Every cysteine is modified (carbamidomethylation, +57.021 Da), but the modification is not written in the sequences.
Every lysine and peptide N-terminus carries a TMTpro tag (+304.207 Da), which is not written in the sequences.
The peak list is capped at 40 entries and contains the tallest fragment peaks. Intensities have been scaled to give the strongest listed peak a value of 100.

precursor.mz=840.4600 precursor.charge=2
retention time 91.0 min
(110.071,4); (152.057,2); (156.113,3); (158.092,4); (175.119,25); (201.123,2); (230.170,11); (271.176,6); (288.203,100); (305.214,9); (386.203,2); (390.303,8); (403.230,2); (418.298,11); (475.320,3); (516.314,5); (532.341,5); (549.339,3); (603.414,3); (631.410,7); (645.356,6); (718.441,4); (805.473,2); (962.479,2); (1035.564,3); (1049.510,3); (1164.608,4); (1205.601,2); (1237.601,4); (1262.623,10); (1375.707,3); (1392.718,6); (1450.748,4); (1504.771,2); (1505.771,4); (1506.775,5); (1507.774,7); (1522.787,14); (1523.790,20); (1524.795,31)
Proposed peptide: LGGVSSTEELDIR 0.99
Modified residues: only the fixed ones
Intensity explained: 66%
Bonds covered: 11 of 12
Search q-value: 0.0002
Taxon: Homo sapiens
Observed mass: 1678.905 Da
Marked peaks:
158.092  y1-NH3
175.119  y1
271.176  y2-NH3
288.203  y2
305.214  whole tag
386.203  y3-NH3
390.303  a1
403.230  y3
418.298  b1
475.320  b2
516.314  y4
532.341  b3
603.414  a4
631.410  b4
645.356  y5
718.441  b5
805.473  b6
962.479  y8
1035.564  b8
1049.510  y9
1164.608  b9
1205.601  y11
1262.623  y12
1392.718  b11

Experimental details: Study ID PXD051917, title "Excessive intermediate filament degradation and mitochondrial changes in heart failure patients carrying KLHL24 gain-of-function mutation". This sample is of Homo sapiens origin. The proteins underwent trypsin digestion. Mass spectrometer: Orbitrap Exploris 480. Fragmentation method: HCD.